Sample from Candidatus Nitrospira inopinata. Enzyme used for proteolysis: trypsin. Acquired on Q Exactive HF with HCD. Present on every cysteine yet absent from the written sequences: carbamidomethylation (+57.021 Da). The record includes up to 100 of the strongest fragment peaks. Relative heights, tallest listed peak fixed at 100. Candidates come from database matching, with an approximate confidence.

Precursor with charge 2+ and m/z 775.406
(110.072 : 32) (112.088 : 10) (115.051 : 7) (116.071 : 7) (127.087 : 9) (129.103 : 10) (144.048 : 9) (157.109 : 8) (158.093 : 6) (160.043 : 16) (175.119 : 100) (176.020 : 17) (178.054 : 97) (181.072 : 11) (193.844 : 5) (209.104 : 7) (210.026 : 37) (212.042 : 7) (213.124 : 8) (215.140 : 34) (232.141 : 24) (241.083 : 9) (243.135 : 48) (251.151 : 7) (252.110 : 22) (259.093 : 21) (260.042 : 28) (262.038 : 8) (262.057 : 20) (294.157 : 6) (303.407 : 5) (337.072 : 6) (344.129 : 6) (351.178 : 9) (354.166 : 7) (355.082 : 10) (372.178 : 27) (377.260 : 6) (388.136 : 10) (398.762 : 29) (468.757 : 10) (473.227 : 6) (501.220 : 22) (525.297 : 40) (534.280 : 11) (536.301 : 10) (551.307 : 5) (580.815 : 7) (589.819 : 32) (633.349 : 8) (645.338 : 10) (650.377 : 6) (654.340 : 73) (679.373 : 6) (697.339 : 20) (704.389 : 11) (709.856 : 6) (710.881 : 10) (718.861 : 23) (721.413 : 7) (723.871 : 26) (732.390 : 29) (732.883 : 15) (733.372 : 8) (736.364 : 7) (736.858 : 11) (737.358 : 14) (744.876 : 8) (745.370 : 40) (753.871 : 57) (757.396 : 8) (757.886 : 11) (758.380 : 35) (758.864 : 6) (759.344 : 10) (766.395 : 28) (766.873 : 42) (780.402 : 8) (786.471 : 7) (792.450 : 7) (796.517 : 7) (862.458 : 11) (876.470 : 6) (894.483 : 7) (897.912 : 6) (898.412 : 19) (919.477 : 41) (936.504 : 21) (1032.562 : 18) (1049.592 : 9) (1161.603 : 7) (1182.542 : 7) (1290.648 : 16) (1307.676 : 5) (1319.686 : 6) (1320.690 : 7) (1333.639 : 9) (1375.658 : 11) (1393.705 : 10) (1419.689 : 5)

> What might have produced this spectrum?
IEEELGSAAVYRGR [near certain]

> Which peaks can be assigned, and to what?
175.119: y1; 232.141: y2; 551.307: y4; 650.377: y5; 721.413: y6; 792.450: y7; 936.504: y9; 468.757: y9^2; 1049.592: y10; 525.297: y10^2; 589.819: y11^2; 1307.676: y12; 654.340: y12^2; 718.861: y13^2; 243.135: b2; 372.178: b3; 501.220: b4; 157.109: y1-H2O; 158.093: y1-NH3; 534.280: y4-NH3; 633.349: y5-NH3; 704.389: y6-NH3; 862.458: y8-NH3; 919.477: y9-NH3; 1032.562: y10-NH3; 1161.603: y11-NH3; 580.815: y11-H2O^2; 1290.648: y12-NH3; 645.338: y12-H2O^2; 1419.689: y13-NH3; 709.856: y13-H2O^2; 354.166: b3-H2O; 215.140: a2; 473.227: a4; 766.395: p-H2O^2; 241.083: int EE-H2O; 259.093: int EE; 388.136: int EEE; 112.088: imm(R-NH3)

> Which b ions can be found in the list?
b2, b3 and b4.